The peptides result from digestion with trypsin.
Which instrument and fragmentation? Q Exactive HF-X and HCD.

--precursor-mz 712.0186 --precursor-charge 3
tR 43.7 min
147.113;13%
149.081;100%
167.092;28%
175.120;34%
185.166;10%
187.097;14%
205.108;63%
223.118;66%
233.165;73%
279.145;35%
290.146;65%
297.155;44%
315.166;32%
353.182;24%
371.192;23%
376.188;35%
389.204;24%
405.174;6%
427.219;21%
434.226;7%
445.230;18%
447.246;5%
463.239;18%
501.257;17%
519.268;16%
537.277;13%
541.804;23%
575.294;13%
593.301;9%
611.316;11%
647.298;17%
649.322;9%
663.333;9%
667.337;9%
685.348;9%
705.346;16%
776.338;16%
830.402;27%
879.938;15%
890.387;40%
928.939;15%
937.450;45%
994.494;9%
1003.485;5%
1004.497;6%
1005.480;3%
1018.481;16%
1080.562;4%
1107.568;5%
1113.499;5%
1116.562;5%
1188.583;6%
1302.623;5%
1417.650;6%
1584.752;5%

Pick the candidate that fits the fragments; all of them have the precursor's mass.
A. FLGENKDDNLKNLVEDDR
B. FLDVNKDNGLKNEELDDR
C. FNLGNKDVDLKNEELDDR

Result: B, FLDVNKDNGLKNEELDDR. Count the b and y ions that match: 4 for A, 16 for B and 9 for C.

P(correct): 99%
Annotation: 233.17 is a2, 290.15 is y2, 937.45 is y16 2+, 890.39 is y7, 376.19 is b3, 175.12 is y1, 830.40 is y14 2+, 647.30 is y5, 1018.48 is y8, 776.34 is y6, 879.94 is y15 2+, 928.94 is y16-NH3 2+, 1417.65 is y12, 405.17 is y3, 1188.58 is y10, 1302.62 is y11, 1116.56 is b10, 1003.49 is b9